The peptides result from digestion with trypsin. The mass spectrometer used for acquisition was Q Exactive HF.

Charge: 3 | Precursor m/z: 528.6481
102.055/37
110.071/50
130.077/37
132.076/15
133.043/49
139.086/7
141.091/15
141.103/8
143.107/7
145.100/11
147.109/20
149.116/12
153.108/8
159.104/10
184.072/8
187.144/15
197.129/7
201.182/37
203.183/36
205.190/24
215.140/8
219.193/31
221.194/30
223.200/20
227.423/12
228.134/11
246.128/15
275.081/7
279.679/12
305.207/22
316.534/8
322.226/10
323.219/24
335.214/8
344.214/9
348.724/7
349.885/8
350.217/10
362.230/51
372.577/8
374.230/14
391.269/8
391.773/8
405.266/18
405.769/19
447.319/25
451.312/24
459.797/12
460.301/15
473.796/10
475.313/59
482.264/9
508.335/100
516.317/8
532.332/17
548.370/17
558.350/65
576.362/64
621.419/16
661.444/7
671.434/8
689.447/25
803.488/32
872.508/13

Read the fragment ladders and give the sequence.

For precursor m/z 528.6481 and charge 3+: neutral mass 1582.922 Da.

The y series is read from the C-terminus and starts from water plus a proton (19.018):
y1 451.312: +432.294 = K(+304.21)
y2 508.335: +57.023 = G
y3 621.419: +113.084 = L/I
Between the last y ion and the whole peptide (MH+): 962.51 = an unread stretch

Start at 1.007 (a proton) and follow the b series from the N-terminus:
b1 362.230: +361.223 = G with the terminal +304.21
b2 475.313: +113.083 = L/I
b3 576.362: +101.049 = T
b4 689.447: +113.085 = L/I
b5 803.488: +114.041 = N

b 803.488 plus y 621.419 differs from the neutral mass plus two protons by 160.03 = C(+57.02)

Matched peptide: [iTRAQ8plex]-GLTLNC[Carbamidomethyl]LGK[iTRAQ8plex]. Calculated mass: 1582.933 Da. Caveat: nothing in these steps tells L from I.

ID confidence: almost certain
Fragment matches: 133.043 imm. C(cam) | 362.230 b1 | 447.319 a2 | 451.312 y1 | 475.313 b2 | 508.335 y2 | 548.370 a3 | 558.350 b3-H2O | 576.362 b3 | 621.419 y3 | 671.434 b4-H2O | 689.447 b4 | 803.488 b5